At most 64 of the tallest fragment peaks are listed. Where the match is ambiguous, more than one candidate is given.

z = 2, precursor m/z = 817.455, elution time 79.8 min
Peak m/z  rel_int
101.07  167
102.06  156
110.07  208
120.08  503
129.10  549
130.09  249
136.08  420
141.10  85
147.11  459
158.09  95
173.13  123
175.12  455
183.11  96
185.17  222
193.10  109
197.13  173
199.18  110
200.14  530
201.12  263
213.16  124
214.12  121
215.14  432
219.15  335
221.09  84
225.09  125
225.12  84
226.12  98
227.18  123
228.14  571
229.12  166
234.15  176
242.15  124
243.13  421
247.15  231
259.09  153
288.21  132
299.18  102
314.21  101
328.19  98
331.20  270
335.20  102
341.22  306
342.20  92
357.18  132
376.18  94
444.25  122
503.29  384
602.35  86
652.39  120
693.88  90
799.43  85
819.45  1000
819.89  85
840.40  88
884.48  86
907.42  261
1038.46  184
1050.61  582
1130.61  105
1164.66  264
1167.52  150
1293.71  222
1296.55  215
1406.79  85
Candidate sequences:
1) NLLENPTTVQLVHR (confidence 0.90)
Chemical formula: C71H120N22O22; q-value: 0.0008; Protein: Cox15p (COX15, A0A1D8PPE8); Taxon: Candida albicans; Observed mass: 1632.895 Da; Residues whose order the peaks leave open: N1-L2, P6-V9, Q10-H13
Assignments:
- y1, 175.12
- y5, 652.39
- y9, 1050.61
- y10, 1164.66
- y11, 1293.71
- y12, 1406.79
- b2, 228.14
- b3, 341.22
- y1-NH3, 158.09
- a2, 200.14
- int. LEN, 357.18
- imm Q, 101.07
- imm E, 102.06
- imm H, 110.07

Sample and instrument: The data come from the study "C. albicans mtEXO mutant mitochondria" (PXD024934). This one is from Candida albicans. The proteins underwent trypsin digestion. Which instrument and fragmentation? LTQ Orbitrap Elite and HCD.